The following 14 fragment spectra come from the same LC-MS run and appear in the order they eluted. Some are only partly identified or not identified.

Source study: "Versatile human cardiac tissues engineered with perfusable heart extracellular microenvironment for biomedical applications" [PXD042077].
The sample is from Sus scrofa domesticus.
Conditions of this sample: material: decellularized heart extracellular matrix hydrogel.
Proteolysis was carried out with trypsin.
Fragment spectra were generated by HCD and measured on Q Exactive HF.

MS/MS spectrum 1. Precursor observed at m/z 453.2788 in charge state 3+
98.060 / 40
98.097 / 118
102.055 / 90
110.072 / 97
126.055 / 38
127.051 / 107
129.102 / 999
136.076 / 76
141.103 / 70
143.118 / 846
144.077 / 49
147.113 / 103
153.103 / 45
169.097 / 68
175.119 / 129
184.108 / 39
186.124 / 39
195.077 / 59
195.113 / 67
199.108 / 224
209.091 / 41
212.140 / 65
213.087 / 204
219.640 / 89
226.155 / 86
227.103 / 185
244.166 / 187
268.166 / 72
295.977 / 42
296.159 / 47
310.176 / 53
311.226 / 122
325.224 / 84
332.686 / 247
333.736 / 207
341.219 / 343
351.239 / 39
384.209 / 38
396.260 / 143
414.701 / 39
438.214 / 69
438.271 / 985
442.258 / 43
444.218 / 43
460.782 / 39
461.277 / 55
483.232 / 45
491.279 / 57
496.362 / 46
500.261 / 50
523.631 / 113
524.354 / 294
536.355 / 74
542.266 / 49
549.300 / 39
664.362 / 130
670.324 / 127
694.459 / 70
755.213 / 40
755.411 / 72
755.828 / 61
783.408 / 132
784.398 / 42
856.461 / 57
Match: (+57.02)-IKKPAVPEPPPK, 60%
Neutral mass: 1356.815 Da
Identified fragments: 102.06 immonium E, 129.10 y(1)-H2O, 141.10 b(2)-H2O(2+), 143.12 a(1), 147.11 y(1), 169.10 internal PA, 195.11 internal PP, 199.11 internal PE-CO, 209.09 internal PE-H2O, 219.64 y(4)(2+), 226.16 y(2)-H2O, 227.10 internal PE, 244.17 y(2), 268.17 internal PAV, 332.69 y(6)(2+), 341.22 y(3), 396.26 b(7)(2+), 438.27 y(4), 460.78 b(8)(2+), 496.36 a(4), 524.35 b(4), 549.30 y(5)-H2O, 664.36 y(6), 694.46 b(6)

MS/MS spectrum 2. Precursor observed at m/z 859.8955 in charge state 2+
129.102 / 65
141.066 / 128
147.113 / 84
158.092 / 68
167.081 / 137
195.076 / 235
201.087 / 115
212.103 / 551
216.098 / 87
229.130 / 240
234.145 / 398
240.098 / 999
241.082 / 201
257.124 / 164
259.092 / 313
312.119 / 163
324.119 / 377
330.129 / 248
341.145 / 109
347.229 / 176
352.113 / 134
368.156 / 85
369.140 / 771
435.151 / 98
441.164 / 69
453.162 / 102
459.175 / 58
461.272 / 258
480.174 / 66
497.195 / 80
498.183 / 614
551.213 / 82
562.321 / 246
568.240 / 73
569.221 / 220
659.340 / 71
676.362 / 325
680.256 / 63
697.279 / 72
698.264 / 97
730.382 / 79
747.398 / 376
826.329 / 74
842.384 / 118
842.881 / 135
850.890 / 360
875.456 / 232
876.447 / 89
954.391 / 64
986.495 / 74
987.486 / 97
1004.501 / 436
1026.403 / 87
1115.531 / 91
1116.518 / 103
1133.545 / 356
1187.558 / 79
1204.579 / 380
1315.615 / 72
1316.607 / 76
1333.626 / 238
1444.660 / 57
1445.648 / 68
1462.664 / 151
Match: unassigned
Neutral mass: 1717.776 Da

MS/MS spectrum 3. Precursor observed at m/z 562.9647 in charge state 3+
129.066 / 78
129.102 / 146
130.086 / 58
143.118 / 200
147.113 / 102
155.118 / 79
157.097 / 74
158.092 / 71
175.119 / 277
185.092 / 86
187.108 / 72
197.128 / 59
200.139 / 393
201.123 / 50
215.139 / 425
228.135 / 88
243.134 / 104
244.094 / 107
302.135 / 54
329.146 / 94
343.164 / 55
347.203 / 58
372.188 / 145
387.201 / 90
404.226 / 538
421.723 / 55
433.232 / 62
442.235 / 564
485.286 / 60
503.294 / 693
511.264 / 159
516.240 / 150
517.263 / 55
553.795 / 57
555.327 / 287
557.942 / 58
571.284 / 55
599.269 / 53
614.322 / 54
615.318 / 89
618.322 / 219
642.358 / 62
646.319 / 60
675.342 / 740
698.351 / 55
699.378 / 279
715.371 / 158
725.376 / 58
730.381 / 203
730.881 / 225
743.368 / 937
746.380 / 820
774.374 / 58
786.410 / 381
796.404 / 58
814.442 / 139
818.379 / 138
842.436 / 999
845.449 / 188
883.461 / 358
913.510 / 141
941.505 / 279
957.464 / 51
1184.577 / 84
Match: (+57.02)-GITREEVVAGDVGTAR, 70%
Neutral mass: 1685.872 Da
Identified fragments: 129.07 internal AG, 129.10 internal VG-CO, 157.10 internal VG, 158.09 y(1)-NH3, 175.12 y(1), 197.13 internal IT-H2O, 200.14 a(2), 215.14 internal IT, 228.14 b(2), 244.09 internal AGD, 329.15 internal GDVG, 343.16 internal VAGD, 347.20 y(3), 372.19 b(6)(2+), 387.20 y(4)-NH3, 404.23 y(4), 421.72 b(7)(2+), 485.29 b(4), 503.29 y(5), 516.24 internal TREE, 614.32 b(5), 618.32 y(6), 675.34 y(7), 715.37 a(6), 730.38 y(14)(2+), 730.88 y(14)(2+) isotope, 743.37 b(6), 746.38 y(8), 814.44 a(7), 842.44 b(7), 845.45 y(9), 913.51 a(8), 941.51 b(8)

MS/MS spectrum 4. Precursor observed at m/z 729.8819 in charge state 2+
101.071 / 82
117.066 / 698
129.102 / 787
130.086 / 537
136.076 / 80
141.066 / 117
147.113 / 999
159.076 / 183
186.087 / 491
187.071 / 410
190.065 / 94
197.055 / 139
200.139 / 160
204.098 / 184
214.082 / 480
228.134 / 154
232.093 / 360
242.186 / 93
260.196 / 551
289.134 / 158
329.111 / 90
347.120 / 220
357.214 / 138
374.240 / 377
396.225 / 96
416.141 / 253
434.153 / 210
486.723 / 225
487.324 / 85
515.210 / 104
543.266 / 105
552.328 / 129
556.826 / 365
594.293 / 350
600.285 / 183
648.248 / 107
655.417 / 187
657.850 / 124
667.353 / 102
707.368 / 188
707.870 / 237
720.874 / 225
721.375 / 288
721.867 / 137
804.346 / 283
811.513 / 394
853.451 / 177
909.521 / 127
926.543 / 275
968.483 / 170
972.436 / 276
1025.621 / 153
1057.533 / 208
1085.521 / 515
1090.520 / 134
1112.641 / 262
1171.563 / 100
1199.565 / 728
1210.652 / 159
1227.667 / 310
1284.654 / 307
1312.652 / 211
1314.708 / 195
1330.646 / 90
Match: (+57.02)-SSDSVDRPALNLK, 85%
Elemental formula: C60H103N19O23
Monoisotopic mass: 1457.7474 Da
Precursor mass error: +1.3 ppm
Neutral mass: 1457.749 Da
Residues the ladder does not order: P8-A9
Identified fragments: 117.07 a(1), 129.10 y(1)-H2O, 130.09 y(1)-NH3, 147.11 y(1), 200.14 internal LN-CO, 204.10 a(2), 214.08 b(2)-H2O, 228.13 internal LN, 232.09 b(2), 242.19 y(2)-H2O, 260.20 y(2), 329.11 b(3)-H2O, 347.12 b(3), 357.21 y(3)-NH3, 374.24 y(3), 396.23 internal PALN, 416.14 b(4)-H2O, 434.15 b(4), 486.72 b(9)(2+), 487.32 y(4), 515.21 b(5)-H2O, 543.27 b(10)(2+), 556.83 y(10)(2+), 600.29 b(11)(2+), 648.25 b(6), 655.42 y(6), 657.85 y(12)(2+), 720.87 precursor-H2O(2+), 721.38 precursor-NH3(2+), 804.35 b(7), 811.51 y(7), 909.52 y(8)-NH3, 926.54 y(8), 972.44 b(9), 1025.62 y(9), 1057.53 a(10), 1085.52 b(10), 1112.64 y(10), 1171.56 a(11), 1199.57 b(11), 1210.65 y(11)-NH3, 1227.67 y(11), 1284.65 a(12), 1312.65 b(12), 1314.71 y(12)

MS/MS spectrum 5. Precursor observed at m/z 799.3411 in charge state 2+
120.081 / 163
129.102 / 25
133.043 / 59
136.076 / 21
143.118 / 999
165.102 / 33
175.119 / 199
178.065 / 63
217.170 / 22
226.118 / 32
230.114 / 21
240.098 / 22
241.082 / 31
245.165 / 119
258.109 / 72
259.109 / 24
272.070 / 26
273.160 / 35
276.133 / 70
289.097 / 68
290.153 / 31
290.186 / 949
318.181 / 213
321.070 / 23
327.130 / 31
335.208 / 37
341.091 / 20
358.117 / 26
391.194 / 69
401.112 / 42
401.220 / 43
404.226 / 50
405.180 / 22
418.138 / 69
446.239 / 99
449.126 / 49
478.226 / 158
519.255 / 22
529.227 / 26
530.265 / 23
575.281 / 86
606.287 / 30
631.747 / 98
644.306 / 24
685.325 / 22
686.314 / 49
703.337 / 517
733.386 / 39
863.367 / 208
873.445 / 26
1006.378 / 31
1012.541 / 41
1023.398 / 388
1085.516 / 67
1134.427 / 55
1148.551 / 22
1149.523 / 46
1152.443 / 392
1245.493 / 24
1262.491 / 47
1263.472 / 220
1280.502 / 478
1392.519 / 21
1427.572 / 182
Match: (+57.02)-LFQEC(+57.02)C(+57.02)PQSTDR, 85%
Elemental formula: C64H100N20O24S2
Monoisotopic mass: 1596.6661 Da
Precursor mass error: +1.0 ppm
Neutral mass: 1596.668 Da
Residues the ladder does not order: T10-D11
Identified fragments: 120.08 immonium F, 133.04 immonium C(cam), 143.12 a(1), 175.12 y(1), 226.12 internal PQ, 230.11 internal QE-CO, 240.10 internal QE-H2O, 258.11 internal QE, 276.13 internal FQ, 290.19 a(2), 318.18 b(2), 321.07 internal C(+57.02)C(+57.02), 391.19 y(3), 405.18 internal FQE, 418.14 internal QEC(+57.02), 446.24 b(3), 478.23 y(4), 529.23 internal PQSTD, 575.28 b(4), 606.29 y(5), 631.75 y(10)-H2O(2+), 685.33 y(6)-H2O, 686.31 y(6)-NH3, 703.34 y(6), 863.37 y(7), 1006.38 y(8)-NH3, 1023.40 y(8), 1134.43 y(9)-H2O, 1152.44 y(9), 1262.49 y(10)-H2O, 1263.47 y(10)-NH3, 1280.50 y(10), 1427.57 y(11)

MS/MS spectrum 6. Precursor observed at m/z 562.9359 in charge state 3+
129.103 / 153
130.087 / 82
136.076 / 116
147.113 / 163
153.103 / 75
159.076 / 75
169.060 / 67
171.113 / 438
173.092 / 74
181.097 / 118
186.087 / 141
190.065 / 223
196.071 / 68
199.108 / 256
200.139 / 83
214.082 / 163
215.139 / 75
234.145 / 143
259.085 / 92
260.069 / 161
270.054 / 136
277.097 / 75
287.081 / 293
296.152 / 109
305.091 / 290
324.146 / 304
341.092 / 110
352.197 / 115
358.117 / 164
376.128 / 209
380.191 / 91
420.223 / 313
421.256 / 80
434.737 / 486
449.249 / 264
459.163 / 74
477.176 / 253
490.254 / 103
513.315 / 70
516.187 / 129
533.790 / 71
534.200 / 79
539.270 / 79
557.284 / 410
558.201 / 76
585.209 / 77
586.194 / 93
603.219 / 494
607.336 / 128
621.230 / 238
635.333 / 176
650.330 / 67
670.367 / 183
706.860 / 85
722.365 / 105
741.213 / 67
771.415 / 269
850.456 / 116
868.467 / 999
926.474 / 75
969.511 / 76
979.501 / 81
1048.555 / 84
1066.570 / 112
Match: (+57.02)-C(+57.02)SATGSPTPTIHWSK, 75%
Neutral mass: 1685.786 Da
Identified fragments: 129.10 y(1)-H2O, 130.09 y(1)-NH3, 147.11 y(1), 159.08 internal SA, 171.11 internal PT-CO, 173.09 internal AT, 181.10 internal PT-H2O, 190.07 a(1), 199.11 internal PT, 215.14 internal TI, 234.15 y(2), 277.10 a(2), 287.08 b(2)-H2O, 296.15 internal HW-CO, 305.09 b(2), 324.15 internal HW, 352.20 internal TIH, 358.12 b(3)-H2O, 376.13 b(3), 420.22 y(3), 434.74 y(7)(2+), 449.25 internal PTIH, 459.16 b(4)-H2O, 477.18 b(4), 516.19 b(5)-H2O, 533.79 y(9)(2+), 534.20 b(5), 539.27 y(4)-H2O, 557.28 y(4), 603.22 b(6)-H2O, 621.23 b(6), 635.33 internal PTIHW, 670.37 y(5), 722.37 internal PTIHWS, 771.42 y(6), 850.46 y(7)-H2O, 868.47 y(7), 969.51 y(8), 1048.56 y(9)-H2O, 1066.57 y(9)

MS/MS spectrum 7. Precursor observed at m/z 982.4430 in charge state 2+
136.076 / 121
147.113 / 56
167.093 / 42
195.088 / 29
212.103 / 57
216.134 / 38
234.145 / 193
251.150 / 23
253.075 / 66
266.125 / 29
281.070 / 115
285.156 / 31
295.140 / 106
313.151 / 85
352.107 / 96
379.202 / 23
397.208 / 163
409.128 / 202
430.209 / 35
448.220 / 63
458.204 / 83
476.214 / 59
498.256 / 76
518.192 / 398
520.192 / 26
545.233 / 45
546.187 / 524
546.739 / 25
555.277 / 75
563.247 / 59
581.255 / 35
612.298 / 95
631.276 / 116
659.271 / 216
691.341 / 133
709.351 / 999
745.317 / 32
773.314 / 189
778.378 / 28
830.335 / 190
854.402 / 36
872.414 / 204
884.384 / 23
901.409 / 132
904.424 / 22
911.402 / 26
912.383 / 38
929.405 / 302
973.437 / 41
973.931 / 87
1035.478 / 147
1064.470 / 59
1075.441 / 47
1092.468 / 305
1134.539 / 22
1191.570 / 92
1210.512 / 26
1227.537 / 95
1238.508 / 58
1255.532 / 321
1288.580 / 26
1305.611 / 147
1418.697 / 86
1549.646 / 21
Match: C(+39.99)HAGHLNGVYYPGGTYSK, 75%
Neutral mass: 1962.871 Da
Identified fragments: 136.08 immonium Y, 147.11 y(1), 167.09 internal GH-CO, 195.09 internal GH, 212.10 internal PGG, 216.13 y(2)-H2O, 234.15 y(2), 251.15 internal HL, 253.08 a(2), 266.13 internal HAG, 281.07 b(2), 285.16 internal LNG, 313.15 internal PGGT, 352.11 b(3), 379.20 y(3)-H2O, 397.21 y(3), 409.13 b(4), 476.21 internal PGGTY, 498.26 y(4), 518.19 a(5), 546.19 b(5), 546.74 b(10)(2+), 555.28 y(5), 563.25 internal PGGTYS, 612.30 y(6), 631.28 a(6), 659.27 b(6), 691.34 y(7)-H2O, 709.35 y(7), 745.32 a(7), 773.31 b(7), 778.38 y(14)(2+), 830.34 b(8), 854.40 y(8)-H2O, 872.41 y(8), 901.41 a(9), 911.40 b(9)-H2O, 912.38 b(9)-NH3, 929.41 b(9), 973.44 precursor-H2O(2+), 973.93 precursor-NH3(2+), 1035.48 y(9), 1064.47 a(10), 1075.44 b(10)-NH3, 1092.47 b(10), 1134.54 y(10), 1191.57 y(11), 1227.54 a(11), 1238.51 b(11)-NH3, 1255.53 b(11), 1288.58 y(12)-NH3, 1305.61 y(12), 1418.70 y(13)

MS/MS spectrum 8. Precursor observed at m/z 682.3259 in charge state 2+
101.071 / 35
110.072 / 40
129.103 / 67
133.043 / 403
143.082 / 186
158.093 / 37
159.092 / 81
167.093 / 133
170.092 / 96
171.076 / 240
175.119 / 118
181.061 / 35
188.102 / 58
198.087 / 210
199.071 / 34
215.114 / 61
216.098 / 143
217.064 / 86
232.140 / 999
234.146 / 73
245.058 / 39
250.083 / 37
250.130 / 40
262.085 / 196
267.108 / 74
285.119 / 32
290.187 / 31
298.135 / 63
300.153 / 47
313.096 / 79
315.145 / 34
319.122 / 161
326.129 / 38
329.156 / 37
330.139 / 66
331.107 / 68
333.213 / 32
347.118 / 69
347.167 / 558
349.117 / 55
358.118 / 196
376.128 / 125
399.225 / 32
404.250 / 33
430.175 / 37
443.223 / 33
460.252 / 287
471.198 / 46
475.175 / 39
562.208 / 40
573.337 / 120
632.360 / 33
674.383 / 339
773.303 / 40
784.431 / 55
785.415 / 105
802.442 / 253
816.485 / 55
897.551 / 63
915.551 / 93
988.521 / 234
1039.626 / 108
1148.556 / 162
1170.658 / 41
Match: (+57.02)-GTC(+57.02)WQTIIDGR, 75%
Neutral mass: 1362.637 Da
Identified fragments: 101.07 immonium Q, 133.04 immonium C(cam), 158.09 y(1)-NH3, 159.09 immonium W, 175.12 y(1), 188.10 a(2), 198.09 b(2)-H2O, 215.11 y(2)-NH3, 216.10 b(2), 232.14 y(2), 262.09 internal TC(+57.02), 315.15 internal WQ, 319.12 internal C(+57.02)W-CO, 329.16 y(3)-H2O, 330.14 y(3)-NH3, 347.12 internal C(+57.02)W, 347.17 y(3), 358.12 b(3)-H2O, 376.13 b(3), 399.23 internal IIDG, 443.22 y(4)-NH3, 460.25 y(4), 475.18 internal C(+57.02)WQ, 562.21 b(4), 573.34 y(5), 674.38 y(6), 773.30 b(6)-H2O, 784.43 y(7)-H2O, 785.42 y(7)-NH3, 802.44 y(7), 988.52 y(8), 1148.56 y(9)

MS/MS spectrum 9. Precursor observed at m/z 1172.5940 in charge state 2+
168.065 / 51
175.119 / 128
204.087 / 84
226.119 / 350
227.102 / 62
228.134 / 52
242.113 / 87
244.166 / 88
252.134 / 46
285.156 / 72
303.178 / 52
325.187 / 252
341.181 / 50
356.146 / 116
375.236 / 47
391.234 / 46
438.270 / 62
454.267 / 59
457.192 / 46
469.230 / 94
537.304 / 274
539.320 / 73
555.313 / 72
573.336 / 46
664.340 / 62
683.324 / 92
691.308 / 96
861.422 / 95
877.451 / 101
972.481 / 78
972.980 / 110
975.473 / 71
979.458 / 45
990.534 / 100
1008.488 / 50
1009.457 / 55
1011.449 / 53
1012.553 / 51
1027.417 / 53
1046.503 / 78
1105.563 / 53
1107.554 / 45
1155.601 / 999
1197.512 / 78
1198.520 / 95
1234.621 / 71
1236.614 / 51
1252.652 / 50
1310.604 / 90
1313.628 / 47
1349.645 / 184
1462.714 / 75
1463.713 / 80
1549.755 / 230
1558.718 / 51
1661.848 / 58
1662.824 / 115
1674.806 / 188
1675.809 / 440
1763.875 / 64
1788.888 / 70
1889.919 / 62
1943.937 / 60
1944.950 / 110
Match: (+57.02)-LGGAGPATLSIDEDIGEQFAAVR, 65%
Neutral mass: 2343.173 Da
Identified fragments: 175.12 y(1), 228.13 b(2), 285.16 b(3), 664.34 b(8)-H2O, 877.45 y(8), 990.53 y(9), 1105.56 y(10), 1234.62 y(11), 1349.65 y(12), 1462.71 y(13), 1463.71 y(13) isotope, 1549.76 y(14), 1662.82 y(15), 1763.88 y(16)

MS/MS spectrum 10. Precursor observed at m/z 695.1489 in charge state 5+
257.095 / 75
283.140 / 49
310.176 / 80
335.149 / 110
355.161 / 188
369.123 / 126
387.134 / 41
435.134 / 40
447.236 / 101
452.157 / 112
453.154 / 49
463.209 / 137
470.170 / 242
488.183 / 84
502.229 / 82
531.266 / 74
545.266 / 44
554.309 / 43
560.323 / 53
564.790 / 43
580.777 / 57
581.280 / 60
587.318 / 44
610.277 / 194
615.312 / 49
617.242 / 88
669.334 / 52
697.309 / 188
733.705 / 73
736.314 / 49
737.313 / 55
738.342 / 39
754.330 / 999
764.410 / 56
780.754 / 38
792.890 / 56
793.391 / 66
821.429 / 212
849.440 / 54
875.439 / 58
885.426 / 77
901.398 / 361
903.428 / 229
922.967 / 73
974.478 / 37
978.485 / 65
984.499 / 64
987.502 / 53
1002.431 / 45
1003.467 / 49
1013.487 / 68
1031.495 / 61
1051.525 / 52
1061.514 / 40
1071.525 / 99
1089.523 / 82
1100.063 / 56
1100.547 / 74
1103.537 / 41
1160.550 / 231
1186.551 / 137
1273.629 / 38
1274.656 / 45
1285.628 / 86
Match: (+57.02)-FLVHDSFWALPEQFLGNKVDSYGGFLHYK, 55%; or FLVH(+57.02)DSFWALPEQFLGNKVDSYGGFLHYK, 20%
Too few site-determining ions to place the modification firmly.
Neutral mass: 3470.708 Da
Identified fragments (best match): 310.18 y(2), 355.16 internal PEQ, 447.24 y(3), 502.23 internal PEQF, 545.27 b(8)(2+), 554.31 b(4), 560.32 y(4), 580.78 b(9)(2+), 581.28 b(9)(2+) isotope, 615.31 internal PEQFL, 669.33 b(5), 733.71 y(19)(3+), 764.41 y(6), 792.89 y(14)(2+), 793.39 y(14)(2+) isotope, 821.43 y(7), 849.44 y(15)(2+), 875.44 a(7), 885.43 b(7)-H2O, 903.43 b(7), 922.97 y(16)(2+), 978.49 y(17)-NH3(2+), 984.50 y(8), 1051.53 y(18)(2+), 1061.51 a(8), 1071.53 y(9), 1089.52 b(8), 1100.06 y(19)(2+), 1160.55 b(9), 1186.55 y(10), 1273.63 b(10), 1285.63 y(11)

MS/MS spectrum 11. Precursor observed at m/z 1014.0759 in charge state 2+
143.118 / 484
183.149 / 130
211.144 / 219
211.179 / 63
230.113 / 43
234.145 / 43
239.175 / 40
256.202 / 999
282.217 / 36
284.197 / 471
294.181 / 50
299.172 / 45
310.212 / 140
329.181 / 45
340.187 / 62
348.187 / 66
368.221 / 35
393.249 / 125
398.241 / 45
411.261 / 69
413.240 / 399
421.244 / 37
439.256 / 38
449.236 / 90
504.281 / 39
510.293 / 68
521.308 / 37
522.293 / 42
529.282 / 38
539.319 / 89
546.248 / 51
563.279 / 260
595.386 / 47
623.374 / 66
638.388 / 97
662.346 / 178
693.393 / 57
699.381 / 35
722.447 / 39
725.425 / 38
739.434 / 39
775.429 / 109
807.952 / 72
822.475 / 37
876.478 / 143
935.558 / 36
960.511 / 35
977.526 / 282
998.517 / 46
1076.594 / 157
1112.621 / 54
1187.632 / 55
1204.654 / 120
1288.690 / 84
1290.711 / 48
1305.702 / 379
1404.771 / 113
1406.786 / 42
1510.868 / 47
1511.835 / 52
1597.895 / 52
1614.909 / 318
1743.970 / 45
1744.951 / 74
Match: (+57.02)-LLEPLVTQVTTLVNTNSK, 70%
Neutral mass: 2026.137 Da
Identified fragments: 143.12 a(1), 183.15 internal PL-CO, 211.14 internal PL, 230.11 internal TQ, 234.15 y(2), 256.20 a(2), 284.20 b(2), 310.21 internal PLV, 329.18 internal VTQ, 340.19 internal LEP, 348.19 y(3), 411.26 internal PLVT, 413.24 b(3), 439.26 internal EPLV, 449.24 y(4), 510.29 b(4), 539.32 internal PLVTQ, 546.25 y(5)-NH3, 563.28 y(5), 595.39 a(5), 623.37 b(5), 638.39 internal PLVTQV, 662.35 y(6), 722.45 b(6), 775.43 y(7), 807.95 y(15)(2+), 876.48 y(8), 977.53 y(9), 1076.59 y(10), 1187.63 y(11)-NH3, 1204.65 y(11), 1305.70 y(12), 1404.77 y(13), 1614.91 y(15)

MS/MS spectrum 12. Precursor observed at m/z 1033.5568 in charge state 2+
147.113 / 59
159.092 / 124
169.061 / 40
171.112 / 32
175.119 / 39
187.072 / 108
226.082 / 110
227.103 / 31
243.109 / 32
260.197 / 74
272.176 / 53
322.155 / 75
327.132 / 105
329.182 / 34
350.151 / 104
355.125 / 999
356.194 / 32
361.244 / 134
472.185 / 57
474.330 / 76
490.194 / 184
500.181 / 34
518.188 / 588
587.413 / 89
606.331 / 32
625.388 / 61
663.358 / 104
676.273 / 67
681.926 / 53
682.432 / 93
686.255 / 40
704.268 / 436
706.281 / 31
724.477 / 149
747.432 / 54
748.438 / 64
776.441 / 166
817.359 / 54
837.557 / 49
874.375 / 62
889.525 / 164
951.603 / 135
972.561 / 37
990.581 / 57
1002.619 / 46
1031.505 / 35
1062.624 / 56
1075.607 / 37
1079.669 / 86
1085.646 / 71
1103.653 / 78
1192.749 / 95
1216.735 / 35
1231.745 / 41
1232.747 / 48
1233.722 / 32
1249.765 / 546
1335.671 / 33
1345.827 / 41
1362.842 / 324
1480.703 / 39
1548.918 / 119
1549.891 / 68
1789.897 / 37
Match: AD(-18.01)GEYWLGLQNLHLLTLK, 75%; or ADGE(-18.01)YWLGLQNLHLLTLK, 5%
Too few site-determining ions to place the modification firmly.
Neutral mass: 2065.099 Da
Identified fragments (best match): 147.11 y(1), 159.09 immonium W, 169.06 b(2), 171.11 internal LG, 187.07 internal GE, 226.08 b(3), 243.11 internal QN, 260.20 y(2), 322.16 internal YW-CO, 327.13 a(4), 350.15 internal YW, 355.13 b(4), 356.19 internal LQN, 361.24 y(3), 474.33 y(4), 490.19 a(5), 500.18 b(5)-H2O, 518.19 b(5), 587.41 y(5), 625.39 y(11)(2+), 676.27 a(6), 681.93 y(12)(2+), 686.26 b(6)-H2O, 704.27 b(6), 724.48 y(6), 817.36 b(7), 837.56 y(7), 874.38 b(8), 951.60 y(8), 1062.62 y(9)-NH3, 1079.67 y(9), 1192.75 y(10), 1231.75 y(11)-H2O, 1232.75 y(11)-NH3, 1249.77 y(11), 1345.83 y(12)-NH3, 1362.84 y(12), 1548.92 y(13), 1789.90 b(16)-NH3

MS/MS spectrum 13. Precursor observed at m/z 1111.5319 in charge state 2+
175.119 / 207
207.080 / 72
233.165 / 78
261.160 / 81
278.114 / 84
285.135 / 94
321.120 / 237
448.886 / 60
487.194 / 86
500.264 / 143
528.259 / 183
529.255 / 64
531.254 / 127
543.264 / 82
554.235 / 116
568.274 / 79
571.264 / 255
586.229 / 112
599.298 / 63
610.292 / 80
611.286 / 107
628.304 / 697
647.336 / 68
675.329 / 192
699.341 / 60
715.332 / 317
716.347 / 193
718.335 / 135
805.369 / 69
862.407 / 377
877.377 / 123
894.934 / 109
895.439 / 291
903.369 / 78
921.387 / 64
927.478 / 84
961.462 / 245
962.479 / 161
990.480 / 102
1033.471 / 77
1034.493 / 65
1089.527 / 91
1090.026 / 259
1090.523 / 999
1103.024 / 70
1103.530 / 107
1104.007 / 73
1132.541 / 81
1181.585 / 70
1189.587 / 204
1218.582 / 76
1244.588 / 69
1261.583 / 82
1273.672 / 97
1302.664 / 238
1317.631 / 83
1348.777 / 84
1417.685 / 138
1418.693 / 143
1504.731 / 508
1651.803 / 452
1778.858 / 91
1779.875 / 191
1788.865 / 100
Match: (+43.01)-YGGLHFSDLVEVFSPPGSDR, 85%
Elemental formula: C100H144N26O32
Monoisotopic mass: 2221.0440 Da
Precursor mass error: +2.4 ppm
Neutral mass: 2221.049 Da
Residues the ladder does not order: L4-H5, G17-D19
Identified fragments: 175.12 y(1), 207.08 b(1), 285.14 internal HF, 321.12 b(3), 487.19 internal HFSD, 531.25 y(5), 571.26 b(5), 610.29 y(6)-H2O, 611.29 y(6)-NH3, 628.30 y(6), 715.33 y(7), 718.34 b(6), 805.37 b(7), 862.41 y(8), 894.93 b(16)(2+), 961.46 y(9), 1033.47 b(9), 1090.52 y(10), 1103.02 precursor-NH3(2+), 1103.53 precursor-NH3(2+) isotope, 1132.54 b(10), 1189.59 y(11), 1261.58 b(11), 1302.66 y(12), 1417.69 y(13), 1418.69 y(13) isotope, 1504.73 y(14), 1651.80 y(15), 1788.87 b(16)

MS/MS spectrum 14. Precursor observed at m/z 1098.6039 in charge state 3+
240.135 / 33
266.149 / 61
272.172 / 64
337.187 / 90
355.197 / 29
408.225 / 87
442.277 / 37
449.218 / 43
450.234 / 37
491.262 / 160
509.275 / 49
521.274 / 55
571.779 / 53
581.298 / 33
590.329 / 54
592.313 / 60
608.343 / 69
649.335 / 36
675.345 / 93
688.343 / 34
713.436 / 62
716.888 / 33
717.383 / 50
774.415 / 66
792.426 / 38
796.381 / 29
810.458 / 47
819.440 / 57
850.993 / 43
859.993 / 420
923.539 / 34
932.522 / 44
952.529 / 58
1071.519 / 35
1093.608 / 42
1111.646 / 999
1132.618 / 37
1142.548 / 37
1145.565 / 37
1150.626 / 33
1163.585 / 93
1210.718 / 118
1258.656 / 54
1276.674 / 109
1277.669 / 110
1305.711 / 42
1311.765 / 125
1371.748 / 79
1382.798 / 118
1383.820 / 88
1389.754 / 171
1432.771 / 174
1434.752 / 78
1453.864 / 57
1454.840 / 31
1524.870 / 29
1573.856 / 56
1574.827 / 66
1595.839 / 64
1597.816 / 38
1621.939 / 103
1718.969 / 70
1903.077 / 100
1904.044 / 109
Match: SGPGPAPAALLC(+57.02)ALLPSPPAAATVPTTVSALGLPR with an M+2 precursor, 90%
Elemental formula: C148H247N39O43S
Monoisotopic mass: 3290.8061 Da
Neutral mass: 3292.790 Da (M+2 peak)
Residues the ladder does not order: S1-L10, C12-A13, P16-S17, P25-V28, S29-L31, G32-L33, P34-R35
Identified fragments: 240.14 internal APA, 266.15 internal PAP, 272.17 y(2), 337.19 internal PAPA, 408.23 internal PAPAA, 442.28 y(4), 449.22 b(6)-H2O, 450.23 internal PSPPA, 491.26 internal PGPAPA, 509.28 internal PPAAAT, 521.27 internal PSPPAA, 688.34 b(9)-H2O, 713.44 y(7), 819.44 b(10), 850.99 y(18)-H2O(2+), 859.99 y(18)(2+), 932.52 b(11), 1111.65 y(11), 1145.57 b(13)-H2O, 1163.59 b(13), 1210.72 y(12), 1258.66 b(14)-H2O, 1276.67 b(14), 1277.67 b(14) isotope, 1311.77 y(13), 1371.75 b(15)-H2O, 1382.80 y(14), 1389.75 b(15), 1453.86 y(15), 1524.87 y(16), 1573.86 b(17), 1621.94 y(17), 1718.97 y(18), 1903.08 y(20)